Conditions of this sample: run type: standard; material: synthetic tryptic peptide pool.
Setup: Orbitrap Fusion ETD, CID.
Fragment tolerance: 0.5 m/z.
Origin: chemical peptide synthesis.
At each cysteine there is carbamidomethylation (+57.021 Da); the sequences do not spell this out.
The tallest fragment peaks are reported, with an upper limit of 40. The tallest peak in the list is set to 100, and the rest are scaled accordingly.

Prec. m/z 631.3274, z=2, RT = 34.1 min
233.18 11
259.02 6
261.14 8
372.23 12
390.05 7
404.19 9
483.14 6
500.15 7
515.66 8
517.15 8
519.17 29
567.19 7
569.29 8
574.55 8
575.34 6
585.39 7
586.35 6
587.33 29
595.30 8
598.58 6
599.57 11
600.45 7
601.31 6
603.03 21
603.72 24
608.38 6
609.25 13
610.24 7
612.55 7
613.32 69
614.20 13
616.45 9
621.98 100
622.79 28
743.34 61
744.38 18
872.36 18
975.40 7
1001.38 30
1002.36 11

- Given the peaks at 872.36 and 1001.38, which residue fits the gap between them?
  The two peaks differ by 129.02; this matches glutamate (E), residue mass 129.04.

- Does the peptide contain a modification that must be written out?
  Negative.

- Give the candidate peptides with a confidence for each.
  LFEEPELTQR, 99%

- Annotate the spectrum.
    233.18 a2
  261.14 b2
  372.23 b3-H2O or y6^2+
  390.05 b3
  404.19 y3
  500.15 y4-NH3
  517.15 y4
  519.17 b4
  621.98 precursor-H2O^2+
  743.34 y6
  744.38 y6 M+1
  872.36 y7
  1001.38 y8
  1002.36 y8 M+1

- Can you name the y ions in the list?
  y3, y4, y6, y7 and y8.